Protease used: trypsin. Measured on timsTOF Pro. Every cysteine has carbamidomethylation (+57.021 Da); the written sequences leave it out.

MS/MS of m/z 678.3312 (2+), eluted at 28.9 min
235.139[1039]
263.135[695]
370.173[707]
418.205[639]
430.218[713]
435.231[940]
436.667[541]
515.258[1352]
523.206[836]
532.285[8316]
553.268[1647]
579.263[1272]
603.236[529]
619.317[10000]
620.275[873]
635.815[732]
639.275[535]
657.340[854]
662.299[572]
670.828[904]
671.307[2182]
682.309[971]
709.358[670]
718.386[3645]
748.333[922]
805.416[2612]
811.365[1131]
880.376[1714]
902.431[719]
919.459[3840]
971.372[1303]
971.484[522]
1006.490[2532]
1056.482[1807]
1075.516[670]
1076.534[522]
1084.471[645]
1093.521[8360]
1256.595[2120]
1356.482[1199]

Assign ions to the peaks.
{"435.231": "y3", "532.285": "y4", "619.317": "y5", "718.386": "y6", "805.416": "y7", "919.459": "y8", "1006.490": "y9", "1093.521": "y10", "1256.595": "y11", "263.135": "b2", "418.205": "y3-17", "515.258": "y4-17", "902.431": "y8-17", "1075.516": "y10-18"}

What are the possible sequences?
1. VYSSNSVSPPYR	very high, 99%

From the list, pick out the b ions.
b2.

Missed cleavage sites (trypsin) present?
No.